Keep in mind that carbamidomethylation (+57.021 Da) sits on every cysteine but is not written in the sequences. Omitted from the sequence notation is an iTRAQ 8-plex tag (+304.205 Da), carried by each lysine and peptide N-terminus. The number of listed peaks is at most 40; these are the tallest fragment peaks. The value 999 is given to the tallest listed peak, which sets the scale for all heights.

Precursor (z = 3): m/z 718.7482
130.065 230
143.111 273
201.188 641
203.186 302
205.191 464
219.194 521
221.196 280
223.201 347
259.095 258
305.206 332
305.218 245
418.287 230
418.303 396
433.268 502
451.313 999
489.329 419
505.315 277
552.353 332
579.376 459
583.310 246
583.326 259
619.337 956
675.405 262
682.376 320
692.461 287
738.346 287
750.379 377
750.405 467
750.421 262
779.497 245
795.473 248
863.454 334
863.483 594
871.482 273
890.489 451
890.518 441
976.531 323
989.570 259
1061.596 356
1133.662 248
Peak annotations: 451.313 y1 | 890.518 b5 | 489.329 b2 | 418.303 b1 | 675.405 b3 | 989.570 b6 | 779.497 y4
Shortlist:
  LAWTNVASEVQVTK (99%)
Molecular formula: C83[13C]14H160N24[15N]2O28
Bonds covered: 7 of 13
Source protein: Titin (TTN, A0ABI8A553)
Stretches of unproven order: T4-N5, A7-V10, Q11-T13

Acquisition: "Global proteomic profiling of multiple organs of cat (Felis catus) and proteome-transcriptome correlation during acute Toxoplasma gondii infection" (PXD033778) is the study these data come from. The sample originates from Felis catus. Conditions of this sample: time: 7 days post-infection. Proteins were subjected to digestion with trypsin. Run on TripleTOF 5600.